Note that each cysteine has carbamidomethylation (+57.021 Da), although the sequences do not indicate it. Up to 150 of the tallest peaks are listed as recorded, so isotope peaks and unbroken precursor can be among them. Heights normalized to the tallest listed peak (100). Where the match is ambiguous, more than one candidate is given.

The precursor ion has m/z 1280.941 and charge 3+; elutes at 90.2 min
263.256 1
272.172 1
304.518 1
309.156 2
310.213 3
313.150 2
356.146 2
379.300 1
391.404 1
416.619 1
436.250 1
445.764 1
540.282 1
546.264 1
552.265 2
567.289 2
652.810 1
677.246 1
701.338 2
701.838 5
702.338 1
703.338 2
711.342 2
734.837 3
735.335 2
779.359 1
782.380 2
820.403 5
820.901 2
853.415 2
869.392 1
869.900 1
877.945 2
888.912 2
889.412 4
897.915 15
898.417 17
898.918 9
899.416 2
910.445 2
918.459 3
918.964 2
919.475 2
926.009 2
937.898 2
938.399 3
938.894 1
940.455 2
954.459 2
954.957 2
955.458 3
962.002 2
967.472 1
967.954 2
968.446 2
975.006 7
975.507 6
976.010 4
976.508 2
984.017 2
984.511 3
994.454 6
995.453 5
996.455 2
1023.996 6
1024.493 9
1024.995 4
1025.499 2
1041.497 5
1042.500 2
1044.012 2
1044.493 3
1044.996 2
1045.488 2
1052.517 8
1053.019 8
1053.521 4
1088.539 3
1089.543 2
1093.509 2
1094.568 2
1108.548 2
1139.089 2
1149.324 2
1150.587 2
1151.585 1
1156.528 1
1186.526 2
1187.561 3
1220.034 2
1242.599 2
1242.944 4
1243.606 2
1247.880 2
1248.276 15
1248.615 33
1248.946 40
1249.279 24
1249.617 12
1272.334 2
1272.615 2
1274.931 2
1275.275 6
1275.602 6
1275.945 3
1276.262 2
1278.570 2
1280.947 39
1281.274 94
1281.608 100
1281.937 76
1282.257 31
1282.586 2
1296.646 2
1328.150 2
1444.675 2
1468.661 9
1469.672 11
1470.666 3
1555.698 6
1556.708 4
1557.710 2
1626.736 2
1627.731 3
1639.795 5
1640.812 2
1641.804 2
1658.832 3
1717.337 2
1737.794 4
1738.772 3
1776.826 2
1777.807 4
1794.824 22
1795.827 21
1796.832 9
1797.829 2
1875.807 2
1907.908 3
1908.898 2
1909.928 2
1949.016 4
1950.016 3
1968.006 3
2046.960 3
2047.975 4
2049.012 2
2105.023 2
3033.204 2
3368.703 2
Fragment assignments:
- int. PVI, 310.213
- b3-98, 313.150
- int. PEE, 356.146
- b5-98, 540.282
- int. PEEPV, 552.265
- y5, 567.289
- b6-98, 703.338
- y7, 711.342
- y15(2+), 734.837
- y15(2+) 13C, 735.335
- y8, 782.380
- b14-98(2+), 820.403
- b14-98(2+) 13C, 820.901
- y9, 853.415
- b14(2+), 869.392
- b14(2+) 13C, 869.900
- y19-18(2+), 888.912
- y19-17(2+), 889.412
- y19(2+), 897.915
- y19(2+) 13C, 898.417
- y19(2+) 13C2, 898.918
- y19(2+) 13C3, 899.416
- b16-98(2+), 918.459
- b16-98(2+) 13C, 918.964
- y10, 940.455
- y20(2+), 954.459
- y20(2+) 13C, 954.957
- y20(2+) 13C2, 955.458
- b17-98(2+), 975.006
- b17-98(2+) 13C, 975.507
- b17-98(2+) 13C2, 976.010
- b17-98(2+) 13C3, 976.508
- b17(2+), 1023.996
- b17(2+) 13C, 1024.493
- b17(2+) 13C2, 1024.995
- b17(2+) 13C3, 1025.499
- y11, 1041.497
- y11 13C, 1042.500
- y22-17(2+), 1044.012
- y22(2+), 1052.517
- y22(2+) 13C, 1053.019
- y22(2+) 13C2, 1053.521
- b9-98, 1088.539
- b9-98 13C, 1089.543
- b20-98(2+), 1094.568
- y24(2+), 1150.587
- y12, 1156.528
- b9, 1186.526
- precursor-98(3+), 1248.276
- precursor-98(3+) 13C, 1248.615
- precursor-98(3+) 13C2, 1248.946
- precursor-98(3+) 13C3, 1249.279
- precursor-18(3+), 1274.931
- precursor-17(3+), 1275.275
- precursor-17(3+) 13C, 1275.602
- precursor-17(3+) 13C2, 1275.945
- y27(2+), 1328.150
- y15, 1468.661
- y15 13C, 1469.672
- y15 13C2, 1470.666
- y16, 1555.698
- y16 13C, 1556.708
- y16 13C2, 1557.710
- y17, 1626.736
- y17 13C, 1627.731
- b14-98, 1639.795
- b14-98 13C, 1640.812
- b14-98 13C2, 1641.804
- y32(2+), 1658.832
- y19-18, 1776.826
- y19-17, 1777.807
- y19, 1794.824
- y19 13C, 1795.827
- y19 13C2, 1796.832
- y19 13C3, 1797.829
- y20, 1907.908
- y20 13C, 1908.898
- b17-98, 1949.016
- b17-98 13C, 1950.016
- b17, 2046.960
- b17 13C, 2047.975
Best match: S[Phospho]KDNLYEQKPEEPVPVIPAASPTNDTSAAGSSFASR, 99%
Chemical formula: C162H255N44O62P
Calculated mass: 3839.7891 Da
Matched intensity: 48%
Cleavages seen: 16 of 35
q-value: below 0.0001
Source protein: Probable ADP-ribosylation factor GTPase-activating protein AGD9 (AGD9, Q9FIQ0)
Residues: 205-240
Species: Arabidopsis thaliana
Precursor neutral mass: 3839.801 Da
Residues the ladder does not order: S1-N4, L5-K9, P10-E12, P13-V14, P15-V16, P18-A19, P22-N24, G30-S31, S32-R36

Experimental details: The material is from Arabidopsis thaliana. Experimental condition: strain: Col-0; genotype: wild type; material: shoot; treatment: abscisic acid (ABA); dose: 50 µM; time: 90 min; extract: phosphopeptide enrichment (HAMMOC). Peptides were produced with trypsin as the protease. These are HCD spectra acquired on Q Exactive.